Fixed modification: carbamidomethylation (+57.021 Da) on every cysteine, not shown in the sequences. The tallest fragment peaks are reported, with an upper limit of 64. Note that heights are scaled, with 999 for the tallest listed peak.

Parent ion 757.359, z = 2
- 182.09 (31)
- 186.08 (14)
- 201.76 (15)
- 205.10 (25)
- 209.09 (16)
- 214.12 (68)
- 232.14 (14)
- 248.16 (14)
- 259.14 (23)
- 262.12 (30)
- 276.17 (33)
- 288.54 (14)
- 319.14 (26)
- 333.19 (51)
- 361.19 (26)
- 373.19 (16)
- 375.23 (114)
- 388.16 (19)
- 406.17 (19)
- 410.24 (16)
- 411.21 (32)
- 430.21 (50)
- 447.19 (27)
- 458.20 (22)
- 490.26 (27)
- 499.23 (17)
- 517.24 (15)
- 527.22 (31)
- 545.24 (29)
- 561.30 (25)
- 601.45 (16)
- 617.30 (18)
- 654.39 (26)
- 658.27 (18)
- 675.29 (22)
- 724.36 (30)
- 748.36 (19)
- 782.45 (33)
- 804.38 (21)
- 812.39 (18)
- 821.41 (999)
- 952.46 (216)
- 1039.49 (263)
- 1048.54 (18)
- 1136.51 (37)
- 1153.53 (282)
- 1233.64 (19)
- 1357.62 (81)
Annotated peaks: y2 = 276.17, y3 = 375.23, y4 = 490.26, y5 = 561.30, y6 = 724.36, y7 = 821.41, y7++ = 411.21, y8 = 952.46, y9 = 1039.49, y10 = 1153.53, y12 = 1357.62, b3 = 214.12, b4 = 361.19, y7-NH3 = 804.38, y10-NH3 = 1136.51, b5-NH3 = 458.20, b6-NH3 = 545.24, b7-H2O = 675.29, a4 = 333.19, p-H2O++ = 748.36, internal-GF = 205.10, internal-FN = 262.12, internal-GFN = 319.14, internal-GFNS = 406.17, internal-PYAD = 447.19
Sequence: GVGFNSMPYADVTR, 99%
Modifications: none | Monoisotopic mass: 1512.7031 Da | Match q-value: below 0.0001 | Source protein: Palmitoyltransferase (CTHT_0066160, G0SGF7) | Protein positions: 361-374 | Protein's organism: Chaetomium thermophilum | Order not shown by the fragments: G1-V2, T13-R14

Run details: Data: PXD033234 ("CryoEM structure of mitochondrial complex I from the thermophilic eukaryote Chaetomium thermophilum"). The sample derives from Thermochaetoides thermophila. Digestion was done with trypsin. Tandem mass spectra were obtained on Orbitrap Fusion Lumos by means of HCD fragmentation.